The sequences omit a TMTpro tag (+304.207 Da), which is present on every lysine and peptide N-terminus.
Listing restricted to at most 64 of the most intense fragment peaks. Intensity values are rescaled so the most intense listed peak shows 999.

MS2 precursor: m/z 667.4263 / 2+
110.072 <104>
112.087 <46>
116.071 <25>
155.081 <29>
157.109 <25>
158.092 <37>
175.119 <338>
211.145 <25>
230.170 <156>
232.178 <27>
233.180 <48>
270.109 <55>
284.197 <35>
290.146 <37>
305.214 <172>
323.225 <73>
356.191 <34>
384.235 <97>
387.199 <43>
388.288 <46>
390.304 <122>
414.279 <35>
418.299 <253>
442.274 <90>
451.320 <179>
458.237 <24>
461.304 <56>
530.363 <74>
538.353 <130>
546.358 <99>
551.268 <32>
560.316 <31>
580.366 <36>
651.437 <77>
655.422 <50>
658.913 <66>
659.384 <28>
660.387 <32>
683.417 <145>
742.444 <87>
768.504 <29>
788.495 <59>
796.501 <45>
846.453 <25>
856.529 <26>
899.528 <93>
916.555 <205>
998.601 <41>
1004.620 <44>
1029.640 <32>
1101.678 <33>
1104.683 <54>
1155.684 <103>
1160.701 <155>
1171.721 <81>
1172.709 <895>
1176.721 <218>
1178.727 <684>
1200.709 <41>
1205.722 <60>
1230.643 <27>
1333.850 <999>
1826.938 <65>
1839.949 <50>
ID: LGAHLSK
Posterior probability: 90%
Monoisotopic mass: 1332.8375 Da; Error: +0.4 ppm; Backbone bonds with an ion: 5 of 6; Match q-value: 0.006; Protein match: SKI family transcriptional corepressor 2 (SKOR2, Q2VWA4); Location: 1008-1014; Species: Homo sapiens; Neutral mass: 1332.838 Da
Marked peaks:
110.072 <104> <Imm-H>
112.087 <46> <none>
116.071 <25> <none>
155.081 <29> <none>
157.109 <25> <none>
158.092 <37> <none>
175.119 <338> <none>
211.145 <25> <none>
230.170 <156> <none>
232.178 <27> <none>
233.180 <48> <none>
270.109 <55> <none>
284.197 <35> <none>
290.146 <37> <none>
305.214 <172> <cleaved tag>
323.225 <73> <none>
356.191 <34> <none>
384.235 <97> <none>
387.199 <43> <none>
388.288 <46> <none>
390.304 <122> <a1>
414.279 <35> <none>
418.299 <253> <b1>
442.274 <90> <b6^2>
451.320 <179> <y1>
458.237 <24> <none>
461.304 <56> <none>
530.363 <74> <none>
538.353 <130> <y2>
546.358 <99> <b3>
551.268 <32> <none>
560.316 <31> <none>
580.366 <36> <none>
651.437 <77> <y3>
655.422 <50> <a4>
658.913 <66> <precursor-NH3^2>
659.384 <28> <none>
660.387 <32> <none>
683.417 <145> <b4>
742.444 <87> <none>
768.504 <29> <a5>
788.495 <59> <y4>
796.501 <45> <b5>
846.453 <25> <none>
856.529 <26> <none>
899.528 <93> <y6-NH3>
916.555 <205> <y6>
998.601 <41> <none>
1004.620 <44> <none>
1029.640 <32> <none>
1101.678 <33> <none>
1104.683 <54> <none>
1155.684 <103> <none>
1160.701 <155> <none>
1171.721 <81> <none>
1172.709 <895> <none>
1176.721 <218> <none>
1178.727 <684> <none>
1200.709 <41> <none>
1205.722 <60> <none>
1230.643 <27> <none>
1333.850 <999> <precursor>
1826.938 <65> <none>
1839.949 <50> <none>

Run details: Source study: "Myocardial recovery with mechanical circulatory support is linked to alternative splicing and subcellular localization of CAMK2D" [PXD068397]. Material from Homo sapiens was analysed. Proteolysis: trypsin. MS used: Q Exactive HF-X. Fragment m/z values are singly charged equivalents where a charge could be assigned, and as recorded otherwise.